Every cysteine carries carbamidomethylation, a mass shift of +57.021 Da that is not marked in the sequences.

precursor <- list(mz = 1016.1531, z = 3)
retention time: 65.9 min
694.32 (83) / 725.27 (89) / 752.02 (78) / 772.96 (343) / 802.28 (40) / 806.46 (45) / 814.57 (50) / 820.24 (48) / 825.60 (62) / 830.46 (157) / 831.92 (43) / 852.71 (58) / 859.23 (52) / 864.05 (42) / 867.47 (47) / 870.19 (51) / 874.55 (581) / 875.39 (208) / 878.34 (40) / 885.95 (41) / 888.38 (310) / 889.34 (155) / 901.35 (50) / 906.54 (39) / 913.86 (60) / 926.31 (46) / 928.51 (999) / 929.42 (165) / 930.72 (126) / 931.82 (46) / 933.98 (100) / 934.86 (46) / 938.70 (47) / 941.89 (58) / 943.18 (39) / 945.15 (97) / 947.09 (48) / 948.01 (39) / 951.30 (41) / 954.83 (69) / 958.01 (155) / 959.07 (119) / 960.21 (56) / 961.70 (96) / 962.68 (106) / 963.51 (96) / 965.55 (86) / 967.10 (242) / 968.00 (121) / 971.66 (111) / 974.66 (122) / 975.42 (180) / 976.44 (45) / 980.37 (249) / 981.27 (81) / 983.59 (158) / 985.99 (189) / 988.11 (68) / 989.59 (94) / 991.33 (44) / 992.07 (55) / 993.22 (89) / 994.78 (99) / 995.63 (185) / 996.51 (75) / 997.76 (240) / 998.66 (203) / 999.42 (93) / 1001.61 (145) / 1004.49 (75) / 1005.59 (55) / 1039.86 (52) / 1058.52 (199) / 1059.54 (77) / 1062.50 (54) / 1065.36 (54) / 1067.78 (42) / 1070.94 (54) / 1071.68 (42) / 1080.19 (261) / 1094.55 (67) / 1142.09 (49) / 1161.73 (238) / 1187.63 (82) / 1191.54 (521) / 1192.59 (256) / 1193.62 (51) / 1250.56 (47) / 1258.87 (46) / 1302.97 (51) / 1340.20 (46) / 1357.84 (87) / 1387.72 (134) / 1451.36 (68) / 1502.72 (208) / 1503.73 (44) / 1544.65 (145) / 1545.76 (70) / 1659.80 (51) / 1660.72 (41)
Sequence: GLVVGLNHNTGEPVDPEMEGIYDNYSVK
Confidence: fairly high
PTMs: none | Elemental formula: C133H204N34O46S | Theoretical neutral mass: 3045.4390 Da | Precursor mass error: -0.5 ppm | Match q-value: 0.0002 | Precursor neutral mass: 3045.437 Da
Peak annotations:
y6 725.27
y7 888.38
y8 1001.61
y9 1058.52
y10 1187.63
y13 1544.65
y13++ 772.96
y14 1659.80
y14++ 830.46
y16++ 928.51
y17++ 993.22
y23+++ 874.55
b11 1062.50
b12 1191.54
b14 1387.72
b14++ 694.32
b15 1502.72
b15++ 752.02
b18++ 930.72
b21++ 1080.19
b22++ 1161.73
b25++ 1357.84
b19-H2O++ 985.99
y7 isotope 889.34
y9 isotope 1059.54
b12 isotope 1192.59
b15 isotope 1503.73
y13 isotope 1545.76
y14 isotope 1660.72

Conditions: The sample was digested using trypsin. MS2 fragmentation method: CID. Fragment tolerance: 0.5 m/z.